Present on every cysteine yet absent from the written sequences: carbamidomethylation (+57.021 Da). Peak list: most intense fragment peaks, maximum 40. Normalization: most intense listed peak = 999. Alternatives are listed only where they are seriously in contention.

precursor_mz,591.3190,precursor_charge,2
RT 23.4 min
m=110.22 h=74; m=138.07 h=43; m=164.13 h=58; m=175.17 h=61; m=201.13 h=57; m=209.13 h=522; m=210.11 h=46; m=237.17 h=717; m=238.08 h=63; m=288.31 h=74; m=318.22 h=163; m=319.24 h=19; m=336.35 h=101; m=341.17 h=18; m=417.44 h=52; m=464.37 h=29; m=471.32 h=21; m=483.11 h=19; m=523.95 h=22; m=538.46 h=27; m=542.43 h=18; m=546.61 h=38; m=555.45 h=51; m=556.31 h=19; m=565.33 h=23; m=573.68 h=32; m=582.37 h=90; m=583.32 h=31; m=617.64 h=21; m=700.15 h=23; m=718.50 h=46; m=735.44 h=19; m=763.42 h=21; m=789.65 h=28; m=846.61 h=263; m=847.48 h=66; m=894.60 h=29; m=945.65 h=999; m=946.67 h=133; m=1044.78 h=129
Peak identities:
mz,ion
175.17,y1
288.31,y2
417.44,y3
546.61,y4
718.50,y6
789.65,y7
846.61,y8
945.65,y9
1044.78,y10
237.17,b2
336.35,b3
464.37,b5
565.33,b6
894.60,b9
318.22,b3-H2O
209.13,a2
582.37,precursor-H2O++
847.48,y8 13C
946.67,y9 13C
Peptide: HVVGATAEELR
P(correct): 99%
Lower-ranked matches: none found
Mods: none; Theoretical neutral mass: 1180.6200 Da; Error: +2.9 ppm; Share of listed intensity explained: 84%; Bond coverage: 10 of 10; Order not shown by the fragments: none

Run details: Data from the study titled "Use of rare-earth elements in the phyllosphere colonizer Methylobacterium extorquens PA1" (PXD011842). The specimen is from Methylorubrum extorquens PA1. The sample: strain: PA1; material: bacterial cells. For digestion, trypsin was used. Which instrument and fragmentation? Orbitrap Fusion and HCD. MS2 resolution: low (0.5 m/z tolerance).